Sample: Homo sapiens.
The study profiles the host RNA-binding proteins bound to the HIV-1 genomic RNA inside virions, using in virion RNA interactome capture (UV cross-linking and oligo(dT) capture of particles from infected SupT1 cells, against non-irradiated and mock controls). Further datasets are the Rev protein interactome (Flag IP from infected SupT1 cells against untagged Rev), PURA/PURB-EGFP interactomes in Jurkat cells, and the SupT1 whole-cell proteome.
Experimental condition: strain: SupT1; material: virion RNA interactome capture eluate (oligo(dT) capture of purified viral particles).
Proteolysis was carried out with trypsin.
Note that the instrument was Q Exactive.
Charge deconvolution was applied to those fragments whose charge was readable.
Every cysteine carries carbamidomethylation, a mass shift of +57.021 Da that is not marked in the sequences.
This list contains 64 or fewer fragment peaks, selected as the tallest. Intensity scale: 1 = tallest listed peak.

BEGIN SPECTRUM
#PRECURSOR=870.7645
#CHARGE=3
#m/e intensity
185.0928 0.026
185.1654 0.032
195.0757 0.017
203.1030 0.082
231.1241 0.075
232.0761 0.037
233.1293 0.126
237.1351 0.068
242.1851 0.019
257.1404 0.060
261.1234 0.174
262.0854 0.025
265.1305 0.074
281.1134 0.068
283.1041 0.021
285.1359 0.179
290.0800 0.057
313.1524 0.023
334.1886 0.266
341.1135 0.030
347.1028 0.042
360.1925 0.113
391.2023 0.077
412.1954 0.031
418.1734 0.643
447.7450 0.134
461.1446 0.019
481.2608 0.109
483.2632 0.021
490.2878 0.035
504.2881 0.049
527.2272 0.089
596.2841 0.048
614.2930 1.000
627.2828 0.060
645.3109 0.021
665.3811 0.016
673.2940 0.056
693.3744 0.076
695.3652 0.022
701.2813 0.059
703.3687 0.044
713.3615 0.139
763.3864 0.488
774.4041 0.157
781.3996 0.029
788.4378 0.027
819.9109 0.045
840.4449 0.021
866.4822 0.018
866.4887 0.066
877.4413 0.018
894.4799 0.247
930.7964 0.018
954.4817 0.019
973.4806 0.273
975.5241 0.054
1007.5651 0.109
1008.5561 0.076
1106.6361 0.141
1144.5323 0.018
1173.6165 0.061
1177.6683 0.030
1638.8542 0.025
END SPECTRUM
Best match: TTQANKHIIVACEGNPYVPVHFD, probability 0.99
Formula: C116H176N32O35S; Mass error: +0.8 ppm; Share of listed intensity explained: 78%; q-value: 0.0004; Protein: Ribonuclease pancreatic (RNASE1, P61823); Position in protein: 125-147; Peptide ends: one end was not made by the enzyme; Order not fixed by the main ion series: Q3-H7, C12-E13, G14-N15, P16-Y17, P19-V20, F22-D23
Fragment assignments: 185.0928 [b(2)-H2O] | 203.1030 [b(2)] | 232.0761 [internal-AC] | 233.1293 [internal-PY-CO] | 237.1351 [internal-VH] | 257.1404 [internal-HF-CO] | 261.1234 [internal-PY] | 262.0854 [internal-CE-CO] | 281.1134 [y(2)] | 285.1359 [internal-HF] | 290.0800 [internal-CE] | 313.1524 [b(3)-H2O] | 334.1886 [internal-PVH] | 347.1028 [internal-CEG] | 360.1925 [internal-PYV] | 391.2023 [b(7)²⁺] | 418.1734 [y(3)] | 447.7450 [b(8)²⁺] | 461.1446 [internal-CEGN] | 504.2881 [b(9)²⁺] | 596.2841 [y(5)-H2O] | 614.2930 [y(5)] | 693.3744 [internal-PYVPVH] | 713.3615 [y(6)] | 763.3864 [b(7)-H2O] | 781.3996 [b(7)] | 866.4887 [a(8)] | 894.4799 [b(8)] | 973.4806 [y(8)] | 1007.5651 [b(9)] | 1106.6361 [b(10)] | 1144.5323 [y(10)] | 1177.6683 [b(11)]